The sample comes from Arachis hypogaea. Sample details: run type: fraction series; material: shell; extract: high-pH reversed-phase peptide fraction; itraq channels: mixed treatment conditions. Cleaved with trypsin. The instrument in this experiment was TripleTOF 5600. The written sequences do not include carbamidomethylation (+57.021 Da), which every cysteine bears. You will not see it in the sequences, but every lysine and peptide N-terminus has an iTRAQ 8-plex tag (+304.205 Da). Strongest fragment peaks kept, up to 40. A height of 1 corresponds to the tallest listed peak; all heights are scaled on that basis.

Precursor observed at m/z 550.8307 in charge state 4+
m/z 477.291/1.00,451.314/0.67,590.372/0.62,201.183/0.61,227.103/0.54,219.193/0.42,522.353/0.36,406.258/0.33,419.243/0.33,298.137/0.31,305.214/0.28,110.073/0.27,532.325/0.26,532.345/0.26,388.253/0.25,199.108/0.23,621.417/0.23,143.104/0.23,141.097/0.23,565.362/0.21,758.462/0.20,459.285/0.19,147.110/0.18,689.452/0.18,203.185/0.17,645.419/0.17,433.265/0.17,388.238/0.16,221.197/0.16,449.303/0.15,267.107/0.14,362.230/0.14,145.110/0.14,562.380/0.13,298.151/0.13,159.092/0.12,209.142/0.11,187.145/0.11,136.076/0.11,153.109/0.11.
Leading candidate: TAIVPEAITLEHVAK
Assignment confidence: confident
Lower-ranked matches: none in contention
PTMs: only the fixed ones; Error: -6.9 ppm; Bond coverage: 8 of 14; Observed mass: 2199.294 Da; Order taken from the database: P5-E11
Marked peaks:
- 451.31: y1
- 522.35: y2
- 621.42: y3
- 758.46: y4
- 406.26: b1
- 477.29: b2
- 590.37: b3
- 689.45: b4
- 459.29: b2-H2O
- 449.30: a2
- 562.38: a3
- 298.14: internal PEA
- 110.07: Imm-H